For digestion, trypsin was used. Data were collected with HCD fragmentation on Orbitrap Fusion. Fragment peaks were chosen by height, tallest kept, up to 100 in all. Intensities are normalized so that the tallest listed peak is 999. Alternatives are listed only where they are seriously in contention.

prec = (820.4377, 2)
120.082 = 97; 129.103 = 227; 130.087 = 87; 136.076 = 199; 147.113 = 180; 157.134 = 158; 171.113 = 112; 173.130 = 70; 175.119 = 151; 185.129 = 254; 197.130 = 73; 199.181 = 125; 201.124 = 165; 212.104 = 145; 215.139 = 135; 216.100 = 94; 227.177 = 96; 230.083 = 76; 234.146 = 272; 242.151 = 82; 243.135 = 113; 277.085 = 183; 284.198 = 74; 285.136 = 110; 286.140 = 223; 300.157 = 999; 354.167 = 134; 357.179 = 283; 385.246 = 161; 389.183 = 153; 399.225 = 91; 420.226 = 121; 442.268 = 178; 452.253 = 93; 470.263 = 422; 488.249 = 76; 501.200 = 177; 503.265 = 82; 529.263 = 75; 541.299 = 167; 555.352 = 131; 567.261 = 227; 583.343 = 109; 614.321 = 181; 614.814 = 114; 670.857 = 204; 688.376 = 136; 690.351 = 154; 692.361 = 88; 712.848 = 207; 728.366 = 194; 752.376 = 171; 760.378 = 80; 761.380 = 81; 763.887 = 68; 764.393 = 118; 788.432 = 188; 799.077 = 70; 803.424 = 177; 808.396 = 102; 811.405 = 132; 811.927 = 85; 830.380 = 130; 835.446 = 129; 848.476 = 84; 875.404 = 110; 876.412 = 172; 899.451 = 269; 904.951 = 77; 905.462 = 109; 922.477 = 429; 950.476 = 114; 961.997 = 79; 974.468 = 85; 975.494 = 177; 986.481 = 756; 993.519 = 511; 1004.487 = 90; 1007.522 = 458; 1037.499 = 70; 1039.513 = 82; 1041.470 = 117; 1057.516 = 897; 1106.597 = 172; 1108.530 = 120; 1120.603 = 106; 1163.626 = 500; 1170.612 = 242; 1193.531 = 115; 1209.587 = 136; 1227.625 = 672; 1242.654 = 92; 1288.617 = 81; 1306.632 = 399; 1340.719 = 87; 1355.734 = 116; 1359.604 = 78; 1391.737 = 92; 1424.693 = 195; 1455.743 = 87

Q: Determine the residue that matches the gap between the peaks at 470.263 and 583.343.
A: The gap comes to 113.080. The residue that fits is leucine or isoleucine (L/I), residue mass 113.084.

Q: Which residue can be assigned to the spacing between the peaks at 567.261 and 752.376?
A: Gap 185.115: lysine (K) with carbamidomethylation, residue mass 185.116.

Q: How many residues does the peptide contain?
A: The peptide has 14 residues.

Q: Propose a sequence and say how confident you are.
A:
  IADLGLASFK[+57.0215]M[+15.9949]WSK	90%

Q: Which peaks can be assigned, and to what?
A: 147.113 -> y1, 234.146 -> y2, 420.226 -> y3, 567.261 -> y4, 752.376 -> y5, 899.451 -> y6, 986.481 -> y7, 1057.516 -> y8, 529.263 -> y8²⁺, 1170.612 -> y9, 1227.625 -> y10, 614.321 -> y10²⁺, 1340.719 -> y11, 670.857 -> y11²⁺, 1455.743 -> y12, 728.366 -> y12²⁺, 763.887 -> y13²⁺, 185.129 -> b2, 300.157 -> b3, 470.263 -> b5, 583.343 -> b6, 129.103 -> y1-H2O, 130.087 -> y1-NH3, 503.265 -> y4-CH4SO, 835.446 -> y6-CH4SO, 922.477 -> y7-CH4SO, 993.519 -> y8-CH4SO, 1039.513 -> y8-H2O, 1163.626 -> y10-CH4SO, 1391.737 -> y12-CH4SO, 452.253 -> b5-H2O, 157.134 -> a2, 442.268 -> a5, 555.352 -> a6, 788.432 -> precursor-CH4SO²⁺, 811.927 -> precursor-NH3²⁺, 171.113 -> internal LG, 242.151 -> internal GLA, 284.198 -> internal LGL, 286.140 -> internal DLG, 357.179 -> internal ADLG, 399.225 -> internal DLGL, 120.082 -> Imm-F, 764.393 -> y13²⁺ iso1

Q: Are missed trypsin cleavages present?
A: No missed sites.